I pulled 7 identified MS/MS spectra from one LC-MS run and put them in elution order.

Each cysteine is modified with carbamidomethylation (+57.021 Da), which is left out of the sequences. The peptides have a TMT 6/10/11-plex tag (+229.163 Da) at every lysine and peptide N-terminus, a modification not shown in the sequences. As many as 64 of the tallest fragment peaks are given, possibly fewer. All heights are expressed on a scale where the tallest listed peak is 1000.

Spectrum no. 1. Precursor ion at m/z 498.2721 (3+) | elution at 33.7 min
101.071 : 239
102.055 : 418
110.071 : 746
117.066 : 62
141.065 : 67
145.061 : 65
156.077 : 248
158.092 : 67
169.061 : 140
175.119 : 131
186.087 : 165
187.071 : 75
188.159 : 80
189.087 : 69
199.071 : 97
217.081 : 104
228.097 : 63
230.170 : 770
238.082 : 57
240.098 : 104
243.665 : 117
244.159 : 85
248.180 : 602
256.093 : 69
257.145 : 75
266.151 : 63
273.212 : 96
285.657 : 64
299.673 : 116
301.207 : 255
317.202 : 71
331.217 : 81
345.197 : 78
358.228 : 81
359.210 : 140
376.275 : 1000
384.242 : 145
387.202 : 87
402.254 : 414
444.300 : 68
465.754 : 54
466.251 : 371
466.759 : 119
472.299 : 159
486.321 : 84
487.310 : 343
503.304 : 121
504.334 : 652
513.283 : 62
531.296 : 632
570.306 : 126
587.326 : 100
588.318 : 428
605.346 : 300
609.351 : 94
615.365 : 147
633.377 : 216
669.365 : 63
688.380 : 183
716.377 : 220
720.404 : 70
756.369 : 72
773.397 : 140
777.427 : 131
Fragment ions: 101.07 imm. Q; 102.06 imm. E; 117.07 int(GS-CO); 145.06 int(GS); 158.09 int(GQ-CO); 169.06 int(EG-H2O); 186.09 int(GQ); 187.07 int(EG); 189.09 int(SE-CO); 199.07 int(SE-H2O); 217.08 int(SE); 230.17 tag ion; 244.16 y2-NH3 2+; 273.21 a1; 301.21 b1; 376.28 y1; 384.24 b2-H2O; 402.25 b2; 486.32 y2-H2O; 487.31 y2-NH3; 503.30 a3; 504.33 y2; 513.28 b3-H2O; 531.30 b3; 570.31 b4-H2O; 588.32 b4; 615.37 y3-H2O; 633.38 y3; 688.38 a5; 716.38 b5; 720.40 y4; 756.37 b6-NH3; 773.40 b6; 777.43 y5
Rank 1: ATEGQGSEQK
Confidence in the match: confident
Modifications: only the fixed ones | Explained intensity: 64% | Bond coverage: 9 of 9

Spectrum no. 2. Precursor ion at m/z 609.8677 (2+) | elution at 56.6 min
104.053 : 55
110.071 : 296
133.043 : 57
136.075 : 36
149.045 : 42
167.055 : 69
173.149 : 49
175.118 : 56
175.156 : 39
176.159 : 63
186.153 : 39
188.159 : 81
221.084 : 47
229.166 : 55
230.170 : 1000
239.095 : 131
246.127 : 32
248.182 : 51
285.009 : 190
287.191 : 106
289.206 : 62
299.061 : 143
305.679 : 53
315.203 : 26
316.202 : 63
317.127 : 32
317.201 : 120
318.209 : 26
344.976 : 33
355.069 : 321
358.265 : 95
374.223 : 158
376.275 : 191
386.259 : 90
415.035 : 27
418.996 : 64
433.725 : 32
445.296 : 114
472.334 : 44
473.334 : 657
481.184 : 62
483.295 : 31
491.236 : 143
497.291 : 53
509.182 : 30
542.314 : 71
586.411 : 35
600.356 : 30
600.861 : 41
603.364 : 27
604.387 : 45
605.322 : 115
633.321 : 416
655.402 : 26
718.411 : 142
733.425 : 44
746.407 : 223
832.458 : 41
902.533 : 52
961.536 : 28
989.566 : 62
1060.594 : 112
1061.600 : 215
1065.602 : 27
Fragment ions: 133.04 imm. C(cam); 230.17 tag ion; 289.21 a1; 317.13 int(GVC); 317.20 b1; 358.27 y1-H2O; 374.22 b2; 376.28 y1; 445.30 a3; 473.33 y2; 586.41 y3; 600.86 p-H2O 2+; 633.32 b4; 718.41 a5; 746.41 b5; 902.53 y6
Rank 1: SGVCIPK
Confidence in the match: confident
Modifications: only the fixed ones | Explained intensity: 49% | Bond coverage: 5 of 6

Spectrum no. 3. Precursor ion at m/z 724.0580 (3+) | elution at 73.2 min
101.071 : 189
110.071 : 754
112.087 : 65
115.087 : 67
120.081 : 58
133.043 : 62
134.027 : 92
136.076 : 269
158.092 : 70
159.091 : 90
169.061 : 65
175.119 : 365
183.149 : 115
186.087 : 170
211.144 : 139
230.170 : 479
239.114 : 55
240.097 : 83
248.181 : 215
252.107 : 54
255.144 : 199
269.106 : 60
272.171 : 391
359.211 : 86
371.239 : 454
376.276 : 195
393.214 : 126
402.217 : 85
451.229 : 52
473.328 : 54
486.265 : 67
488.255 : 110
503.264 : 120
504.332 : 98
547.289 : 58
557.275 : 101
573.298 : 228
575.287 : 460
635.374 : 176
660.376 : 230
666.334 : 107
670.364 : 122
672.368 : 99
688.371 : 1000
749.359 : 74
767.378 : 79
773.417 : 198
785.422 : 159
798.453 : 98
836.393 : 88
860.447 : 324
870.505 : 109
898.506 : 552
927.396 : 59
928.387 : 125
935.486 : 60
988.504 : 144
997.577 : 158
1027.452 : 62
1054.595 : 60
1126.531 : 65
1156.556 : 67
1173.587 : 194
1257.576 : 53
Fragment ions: 101.07 imm. Q; 112.09 imm. R-NH3; 158.09 y1-NH3; 175.12 y1; 183.15 int(LP-CO); 186.09 int(GQ); 211.14 int(LP); 230.17 tag ion; 255.14 y2-NH3; 272.17 y2; 359.21 b1; 371.24 y3; 486.27 y4; 488.26 b2; 547.29 a3; 557.28 b3-H2O; 573.30 y5; 575.29 b3; 660.38 a4; 670.36 b4-H2O; 672.37 y6; 688.37 b4; 773.42 y7; 785.42 b5; 860.45 y8; 898.51 b6; 988.50 y9; 997.58 b7; 1054.60 b8; 1156.56 y11-NH3; 1173.59 y11
Rank 1: EESLPLVGQQSTVSDVPR
Confidence in the match: confident
Modifications: only the fixed ones | Explained intensity: 65% | Bond coverage: 17 of 17

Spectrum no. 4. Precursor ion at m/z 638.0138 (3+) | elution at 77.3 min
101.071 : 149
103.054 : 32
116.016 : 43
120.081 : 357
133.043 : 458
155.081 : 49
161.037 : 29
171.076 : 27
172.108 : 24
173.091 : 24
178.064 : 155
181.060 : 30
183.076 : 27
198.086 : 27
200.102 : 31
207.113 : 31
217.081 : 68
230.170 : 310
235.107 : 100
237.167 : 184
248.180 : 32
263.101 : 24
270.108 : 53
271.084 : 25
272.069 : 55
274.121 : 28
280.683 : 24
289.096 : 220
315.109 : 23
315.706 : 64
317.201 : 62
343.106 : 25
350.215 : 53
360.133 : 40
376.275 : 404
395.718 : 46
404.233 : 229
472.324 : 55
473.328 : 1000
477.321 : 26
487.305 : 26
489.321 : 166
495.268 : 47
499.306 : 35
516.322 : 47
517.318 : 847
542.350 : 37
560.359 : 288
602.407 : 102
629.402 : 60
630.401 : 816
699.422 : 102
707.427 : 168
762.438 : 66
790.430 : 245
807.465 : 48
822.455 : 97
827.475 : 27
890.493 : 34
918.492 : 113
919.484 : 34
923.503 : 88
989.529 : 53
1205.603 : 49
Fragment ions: 101.07 imm. Q; 120.08 imm. F; 133.04 imm. C(cam); 155.08 int(AT-H2O); 172.11 int(QA-CO); 173.09 int(AT); 200.10 int(QA); 207.11 int(FS-CO); 217.08 int(TD); 230.17 tag ion; 235.11 int(FS); 237.17 y2 2+; 263.10 int(DF); 274.12 int(IC); 280.68 y3 2+; 289.10 int(CQ); 317.20 b1; 360.13 int(CQA); 376.28 y1; 404.23 b2; 473.33 y2; 489.32 a3; 499.31 b3-H2O; 517.32 b3; 542.35 y3-H2O; 560.36 y3; 602.41 a4; 630.40 b4; 707.43 y4; 762.44 a5; 790.43 b5; 822.46 y5; 890.49 a6; 918.49 b6; 923.50 y6; 989.53 b7; 1205.60 b9
Rank 1: SSLICQATDFSPK
Confidence in the match: confident
Modifications: only the fixed ones | Explained intensity: 85% | Bond coverage: 12 of 12

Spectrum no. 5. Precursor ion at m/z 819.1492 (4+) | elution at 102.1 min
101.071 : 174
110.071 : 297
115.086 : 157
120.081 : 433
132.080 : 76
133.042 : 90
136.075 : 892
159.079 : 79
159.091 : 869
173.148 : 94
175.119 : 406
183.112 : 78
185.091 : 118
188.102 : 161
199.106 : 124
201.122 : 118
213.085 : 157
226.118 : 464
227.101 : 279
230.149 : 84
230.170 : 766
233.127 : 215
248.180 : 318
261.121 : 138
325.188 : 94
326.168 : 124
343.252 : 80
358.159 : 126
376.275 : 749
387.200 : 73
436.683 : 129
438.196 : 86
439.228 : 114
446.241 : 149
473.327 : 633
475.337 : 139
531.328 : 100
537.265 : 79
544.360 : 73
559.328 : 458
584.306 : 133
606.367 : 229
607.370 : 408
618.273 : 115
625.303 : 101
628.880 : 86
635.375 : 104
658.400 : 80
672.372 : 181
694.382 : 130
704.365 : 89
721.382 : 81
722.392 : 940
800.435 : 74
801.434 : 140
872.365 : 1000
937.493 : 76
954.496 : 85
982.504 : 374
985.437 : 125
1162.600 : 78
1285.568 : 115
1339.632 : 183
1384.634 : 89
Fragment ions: 101.07 imm. Q; 133.04 imm. C(cam); 136.08 imm. Y; 159.09 imm. W; 175.12 y1; 230.17 tag ion; 325.19 int(PQV); 326.17 int(DIP); 358.16 int(LED); 387.20 y3; 436.68 y7 2+; 438.20 int(PDPQ); 439.23 int(PQVN); 446.24 b2; 531.33 a3; 537.27 int(IYPY); 559.33 b3; 618.27 int(PYLED); 625.30 int(PQVNW); 722.39 b4; 801.43 b5-H2O; 872.37 y7; 982.50 b6; 985.44 y8; 1285.57 y10; 1384.63 y11
Rank 1: ESIYPYLEDIPDPQVNWIPCNNPDR
Confidence in the match: probable
Modifications: only the fixed ones | Explained intensity: 52% | Bond coverage: 10 of 24

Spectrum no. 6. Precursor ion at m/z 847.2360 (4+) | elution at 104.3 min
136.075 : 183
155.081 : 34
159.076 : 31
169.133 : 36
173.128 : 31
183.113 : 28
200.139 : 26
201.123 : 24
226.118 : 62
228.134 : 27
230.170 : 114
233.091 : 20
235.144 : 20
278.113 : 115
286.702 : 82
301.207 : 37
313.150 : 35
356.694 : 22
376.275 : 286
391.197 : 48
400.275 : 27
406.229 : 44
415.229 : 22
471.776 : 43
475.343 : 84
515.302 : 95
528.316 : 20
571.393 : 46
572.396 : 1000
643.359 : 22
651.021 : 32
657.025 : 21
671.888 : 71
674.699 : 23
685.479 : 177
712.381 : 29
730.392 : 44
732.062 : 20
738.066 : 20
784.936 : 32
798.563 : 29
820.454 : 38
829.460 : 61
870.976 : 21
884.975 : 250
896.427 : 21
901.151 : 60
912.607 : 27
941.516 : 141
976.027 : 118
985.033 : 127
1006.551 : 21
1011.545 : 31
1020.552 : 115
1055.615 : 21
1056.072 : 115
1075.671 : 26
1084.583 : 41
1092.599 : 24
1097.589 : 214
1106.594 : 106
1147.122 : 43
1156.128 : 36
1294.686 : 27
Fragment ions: 136.08 imm. Y; 159.08 int(SA); 173.13 int(LS-CO); 183.11 int(LS-H2O); 200.14 int(NL-CO); 201.12 int(LS); 228.13 int(NL); 230.17 tag ion; 278.11 int(YN); 286.70 y3 2+; 301.21 b1; 376.28 y1; 391.20 int(YNL); 400.28 b2; 475.34 y2; 515.30 b3; 572.40 y3; 643.36 b4; 671.89 b10 2+; 685.48 y4; 712.38 b5-H2O; 730.39 b5; 784.94 b12 2+; 798.56 y5; 820.45 b13 2+; 829.46 b6; 884.98 b14 2+; 912.61 y6; 941.52 b15 2+; 976.03 b16-H2O 2+; 985.03 b16 2+; 1011.55 b17-H2O 2+; 1020.55 b17 2+; 1056.07 b18 2+; 1075.67 y7; 1097.59 b19-H2O 2+; 1106.59 b19 2+; 1147.12 b20-H2O 2+; 1156.13 b20 2+; 1294.69 b22 2+
Rank 1: AVDQSVLLMRPEAELSAATVYNLLPVK
Confidence in the match: confident
Modifications: only the fixed ones | Explained intensity: 85% | Bond coverage: 22 of 26

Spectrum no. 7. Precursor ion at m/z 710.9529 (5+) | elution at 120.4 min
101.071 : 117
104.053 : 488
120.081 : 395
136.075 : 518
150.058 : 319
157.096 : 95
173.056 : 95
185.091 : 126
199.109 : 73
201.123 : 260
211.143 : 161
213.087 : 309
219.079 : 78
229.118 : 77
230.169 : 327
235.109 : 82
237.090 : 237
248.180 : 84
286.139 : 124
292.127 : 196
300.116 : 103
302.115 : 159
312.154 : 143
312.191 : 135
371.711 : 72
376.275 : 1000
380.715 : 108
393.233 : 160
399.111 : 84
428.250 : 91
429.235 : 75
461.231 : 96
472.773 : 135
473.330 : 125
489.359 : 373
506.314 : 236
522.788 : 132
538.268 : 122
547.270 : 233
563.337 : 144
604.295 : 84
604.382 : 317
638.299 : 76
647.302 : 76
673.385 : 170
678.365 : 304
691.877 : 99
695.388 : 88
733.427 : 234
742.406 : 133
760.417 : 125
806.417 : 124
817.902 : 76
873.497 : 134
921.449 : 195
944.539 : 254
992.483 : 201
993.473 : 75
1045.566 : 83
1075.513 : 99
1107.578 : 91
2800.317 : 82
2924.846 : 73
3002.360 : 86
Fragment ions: 101.07 imm. Q; 104.05 imm. M; 120.08 imm. F; 136.08 imm. Y; 157.10 int(SP-CO); 173.06 int(GD); 185.09 int(SP); 201.12 int(SI); 213.09 int(PD); 219.08 int(MS); 229.12 int(LD); 230.17 tag ion; 235.11 int(FS); 286.14 int(LGD); 292.13 int(GFS); 300.12 int(SPD); 312.15 int(PDV); 376.28 y1; 393.23 b1; 429.24 int(SILD); 489.36 y2; 506.31 b2; 522.79 y7 2+; 563.34 b3; 604.38 y3; 678.37 b4; 733.43 y4; 806.42 b5; 921.45 b6; 992.48 b7; 1075.51 b8-H2O; 2800.32 b24-H2O
Rank 1: YLGDQDATMSILDISMMTGFSPDVEDLK
Confidence in the match: probable
Modifications: only the fixed ones | Explained intensity: 65% | Bond coverage: 12 of 27

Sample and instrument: This one is from Bos taurus. Experimental condition: strain: Holstein; material: blood plasma. The protein sample was treated with trypsin for digestion. Spectrometer: Q Exactive Plus.